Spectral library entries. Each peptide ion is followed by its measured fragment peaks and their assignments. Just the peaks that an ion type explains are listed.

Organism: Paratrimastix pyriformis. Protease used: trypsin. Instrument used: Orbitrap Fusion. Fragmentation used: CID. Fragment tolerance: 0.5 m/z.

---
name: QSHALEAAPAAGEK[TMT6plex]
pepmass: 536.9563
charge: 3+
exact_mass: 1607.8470
peaks:
  317.27: 407  # y(4)(2+)
  376.26: 1777  # y(1)
  377.46: 247  # y(1)+i
  401.38: 5253  # y(6)(2+)
  404.73: 575  # b(8)(2+)
  436.81: 283  # y(7)(2+)
  453.16: 535  # b(9)(2+)
  488.90: 3152  # b(10)(2+)
  505.32: 1693  # y(2)
  506.43: 383  # y(2)+i
  515.43: 1238  # b(11)-H2O(2+)
  520.08: 889  # b(5)-NH3
  521.11: 245  # b(5)-NH3+i
  524.40: 9999  # b(11)(2+)
  552.85: 1639  # b(12)(2+)
  562.22: 4560  # y(3)
  563.23: 905  # y(3)+i
  617.36: 2024  # b(13)(2+)
  633.46: 1156  # y(4)
  801.34: 845  # y(6)
  802.50: 168  # y(6)+i
  808.34: 2322  # b(8)
  809.47: 657  # b(8)+i
Confidence: 99%

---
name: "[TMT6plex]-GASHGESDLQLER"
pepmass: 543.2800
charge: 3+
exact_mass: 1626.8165
peaks:
  384.75: 3133  # b(6)(2+)
  485.77: 4634  # b(8)(2+)
  537.32: 9999  # precursor-H2O(3+)
  606.29: 1051  # b(10)(2+)
  658.32: 1664  # y(5)
  860.42: 2446  # y(7)
  1046.50: 1705  # y(9)
Confidence: 99%

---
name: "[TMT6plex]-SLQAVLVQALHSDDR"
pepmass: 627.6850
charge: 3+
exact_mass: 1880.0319
peaks:
  290.16: 3198  # y(2)
  364.91: 1016  # b(5)(2+)
  421.50: 1582  # b(6)(2+)
  471.01: 1457  # b(7)(2+) or y(8)(2+)
  492.12: 978  # y(4)
  493.17: 269  # y(4)+i
  520.94: 551  # y(9)(2+)
  558.26: 1185  # b(3)
  559.30: 396  # b(3)+i
  570.24: 1216  # b(9)(2+)
  577.42: 424  # y(10)(2+)
  695.63: 1227  # b(11)(2+)
  728.40: 1872  # b(5)
  729.49: 653  # b(5)+i
  742.34: 863  # y(6)
  743.40: 407  # y(6)+i
  796.68: 9999  # b(13)(2+)
  813.33: 1305  # y(7)
  814.44: 673  # y(7)+i
  841.46: 1394  # b(6)
  842.60: 664  # b(6)+i
  854.23: 1623  # b(14)(2+)
  922.56: 995  # b(7)-H2O
  924.39: 355  # y(8)-NH3
  941.44: 1378  # y(8)
  942.44: 543  # y(8)+i
  1040.54: 402  # y(9)
  1041.66: 288  # y(9)+i
  1139.69: 302  # b(9)
Confidence: 99%

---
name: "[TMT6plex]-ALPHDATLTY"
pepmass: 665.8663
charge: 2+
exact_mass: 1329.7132
peaks:
  283.20: 517  # y(2)
  382.22: 1361  # b(5)(2+)
  414.33: 848  # b(2)
  417.72: 2212  # b(6)(2+)
  459.19: 9999  # y(8)(2+)
  468.26: 4125  # b(7)(2+)
  515.77: 6041  # y(9)(2+)
  524.80: 2582  # b(8)(2+)
  575.34: 5545  # b(9)(2+)
  648.05: 1737  # b(4)
  656.76: 4248  # precursor-H2O(2+)
  763.31: 834  # b(5)
  834.40: 910  # b(6)
  935.58: 604  # b(7)
  1048.71: 522  # b(8)
Confidence: 99%